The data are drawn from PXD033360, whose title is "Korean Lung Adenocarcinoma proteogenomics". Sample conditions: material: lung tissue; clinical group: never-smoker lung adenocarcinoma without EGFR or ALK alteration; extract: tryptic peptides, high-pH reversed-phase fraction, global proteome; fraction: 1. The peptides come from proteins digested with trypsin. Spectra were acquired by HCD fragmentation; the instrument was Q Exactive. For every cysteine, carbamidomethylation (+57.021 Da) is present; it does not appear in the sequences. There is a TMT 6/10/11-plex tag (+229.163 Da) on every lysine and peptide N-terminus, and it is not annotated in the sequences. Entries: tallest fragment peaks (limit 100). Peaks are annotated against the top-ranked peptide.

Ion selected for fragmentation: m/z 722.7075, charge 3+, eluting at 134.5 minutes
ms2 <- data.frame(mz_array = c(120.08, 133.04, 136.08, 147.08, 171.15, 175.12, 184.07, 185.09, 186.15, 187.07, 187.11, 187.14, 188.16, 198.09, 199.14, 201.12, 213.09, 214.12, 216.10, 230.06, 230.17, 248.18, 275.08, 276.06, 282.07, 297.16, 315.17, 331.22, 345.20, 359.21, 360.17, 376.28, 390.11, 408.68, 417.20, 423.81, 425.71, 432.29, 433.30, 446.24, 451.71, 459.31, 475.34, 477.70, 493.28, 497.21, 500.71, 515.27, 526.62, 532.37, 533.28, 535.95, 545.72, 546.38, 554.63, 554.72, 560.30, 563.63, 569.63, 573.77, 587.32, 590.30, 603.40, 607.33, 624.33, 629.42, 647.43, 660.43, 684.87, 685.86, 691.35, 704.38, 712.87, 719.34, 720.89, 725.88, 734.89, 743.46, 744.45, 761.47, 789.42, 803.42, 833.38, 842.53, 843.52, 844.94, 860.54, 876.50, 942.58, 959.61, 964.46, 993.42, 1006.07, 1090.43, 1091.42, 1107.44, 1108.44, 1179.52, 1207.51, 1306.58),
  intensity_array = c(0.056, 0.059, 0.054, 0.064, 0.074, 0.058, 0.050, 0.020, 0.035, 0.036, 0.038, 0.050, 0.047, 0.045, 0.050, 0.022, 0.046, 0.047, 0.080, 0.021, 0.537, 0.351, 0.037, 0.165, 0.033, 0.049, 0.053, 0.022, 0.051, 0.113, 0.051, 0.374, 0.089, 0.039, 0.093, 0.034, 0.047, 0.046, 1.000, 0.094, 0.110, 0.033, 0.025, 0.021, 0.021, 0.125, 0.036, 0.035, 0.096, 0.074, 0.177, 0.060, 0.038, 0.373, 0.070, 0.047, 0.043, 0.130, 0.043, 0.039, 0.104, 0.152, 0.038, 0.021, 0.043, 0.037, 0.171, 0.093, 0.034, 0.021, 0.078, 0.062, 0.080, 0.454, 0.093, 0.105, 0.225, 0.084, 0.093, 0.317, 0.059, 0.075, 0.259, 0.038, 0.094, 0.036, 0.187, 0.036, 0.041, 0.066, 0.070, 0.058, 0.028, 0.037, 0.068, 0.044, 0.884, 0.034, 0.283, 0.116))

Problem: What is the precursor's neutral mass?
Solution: The expression (m/z − 1.00728) × 3 evaluates to 2165.101 Da.

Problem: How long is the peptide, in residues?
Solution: It has 16 residues.

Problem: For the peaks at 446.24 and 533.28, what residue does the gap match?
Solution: Difference 87.04, in line with serine (S) (residue mass 87.03).

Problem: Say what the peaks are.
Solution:
  133.04 imm(C(cam))
  171.15 internal VV-CO
  187.07 internal GE
  198.09 internal NT-H2O
  199.14 internal VV
  214.12 internal VN
  216.10 internal NT
  230.17 whole tag
  275.08 internal NC
  276.06 internal CD
  297.16 internal VNT-H2O
  315.17 internal VNT
  331.22 a1+
  359.21 b1+
  376.28 y1+
  390.11 internal NCD
  433.30 y2+
  446.24 b2+
  515.27 b3-H2O+
  533.28 b3+
  546.38 y3+
  590.30 b4+
  629.42 y4-H2O+
  647.43 y4+
  691.35 a5+
  719.34 b5+
  743.46 y5-H2O+
  744.45 y5-NH3+
  761.47 y5+
  833.38 b6+
  842.53 y6-H2O+
  843.52 y6-NH3+
  860.54 y6+
  942.58 y7-NH3+
  959.61 y7+
  993.42 b7+
  1090.43 b8-H2O+
  1091.42 b8-NH3+
  1108.44 b8+
  1179.52 a9+
  1207.51 b9+
  1306.58 b10+

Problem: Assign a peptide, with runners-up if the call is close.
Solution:
* Q(deam)SSGENCDVVVNTLGK [very strong]

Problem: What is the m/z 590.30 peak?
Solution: The peak at m/z 590.30 is assigned to b4+, which represents the first 4 residues (QSSG), charge 1+.

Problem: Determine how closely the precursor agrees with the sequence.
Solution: The expected m/z is 722.7086, making the error -1.5 ppm.